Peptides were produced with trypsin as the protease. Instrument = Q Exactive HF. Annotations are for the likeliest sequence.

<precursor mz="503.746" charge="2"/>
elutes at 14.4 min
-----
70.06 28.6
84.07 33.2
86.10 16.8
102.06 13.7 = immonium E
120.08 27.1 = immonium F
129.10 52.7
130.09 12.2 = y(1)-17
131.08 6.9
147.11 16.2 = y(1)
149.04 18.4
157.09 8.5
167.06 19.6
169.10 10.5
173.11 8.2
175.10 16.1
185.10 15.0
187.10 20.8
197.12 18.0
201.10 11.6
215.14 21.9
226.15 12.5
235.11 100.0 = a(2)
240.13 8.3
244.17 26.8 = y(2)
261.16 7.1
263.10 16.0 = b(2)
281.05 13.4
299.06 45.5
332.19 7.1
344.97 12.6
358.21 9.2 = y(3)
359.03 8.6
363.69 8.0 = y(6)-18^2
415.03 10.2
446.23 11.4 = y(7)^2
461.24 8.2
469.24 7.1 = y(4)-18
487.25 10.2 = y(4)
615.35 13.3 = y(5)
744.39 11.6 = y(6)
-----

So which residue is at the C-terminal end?
Lysine, symbol K.

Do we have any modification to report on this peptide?
No, none.

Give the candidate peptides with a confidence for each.
- DFEKENPK [very strong]

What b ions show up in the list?
b2.